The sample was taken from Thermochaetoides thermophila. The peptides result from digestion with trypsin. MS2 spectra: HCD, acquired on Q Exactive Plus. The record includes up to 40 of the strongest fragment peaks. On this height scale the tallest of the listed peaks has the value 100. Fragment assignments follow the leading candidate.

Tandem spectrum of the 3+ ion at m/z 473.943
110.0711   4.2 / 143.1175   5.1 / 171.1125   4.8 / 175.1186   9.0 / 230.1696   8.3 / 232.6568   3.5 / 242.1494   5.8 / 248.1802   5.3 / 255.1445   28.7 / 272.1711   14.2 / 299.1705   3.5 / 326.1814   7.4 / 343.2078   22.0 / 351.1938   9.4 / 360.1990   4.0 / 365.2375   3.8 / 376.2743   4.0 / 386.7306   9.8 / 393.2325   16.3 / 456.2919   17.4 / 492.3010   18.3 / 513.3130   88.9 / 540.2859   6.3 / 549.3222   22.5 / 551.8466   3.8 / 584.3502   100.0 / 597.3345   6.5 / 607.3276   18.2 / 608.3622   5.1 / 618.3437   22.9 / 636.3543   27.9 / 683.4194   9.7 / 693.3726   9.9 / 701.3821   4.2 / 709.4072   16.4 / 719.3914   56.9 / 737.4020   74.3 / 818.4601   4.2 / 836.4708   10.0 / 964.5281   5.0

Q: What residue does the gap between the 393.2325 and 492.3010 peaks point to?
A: With a residue mass of 99.0684, valine (V) matches the gap of 99.0685.

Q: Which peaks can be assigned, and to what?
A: 175.1186 = y1 | 272.1711 = y2 | 343.2078 = y3 | 456.2919 = y4 | 513.3130 = y5 | 584.3502 = y6 | 683.4194 = y7 | 393.2325 = b1 | 492.3010 = b2 | 549.3222 = b3 | 636.3543 = b4 | 737.4020 = b5 | 836.4708 = b6 | 964.5281 = b8 | 255.1445 = y2-NH3 | 326.1814 = y3-NH3 | 618.3437 = b4-H2O | 719.3914 = b5-H2O | 818.4601 = b6-H2O | 365.2375 = a1 | 608.3622 = a4 | 709.4072 = a5 | 143.1175 = int. VA-CO | 171.1125 = int. VA | 242.1494 = int. AGL | 230.1696 = whole tag

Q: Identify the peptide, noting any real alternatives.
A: {"[TMT6plex]-YVGSTVAGLAPR": "99%"}

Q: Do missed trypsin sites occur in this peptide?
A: None present.

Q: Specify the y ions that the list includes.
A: y1, y2, y3, y4, y5, y6 and y7.

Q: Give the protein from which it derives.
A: 3-ketoacyl-CoA thiolase-like protein (CTHT_0064710, G0SG18, Chaetomium thermophilum), residues 297 to 308.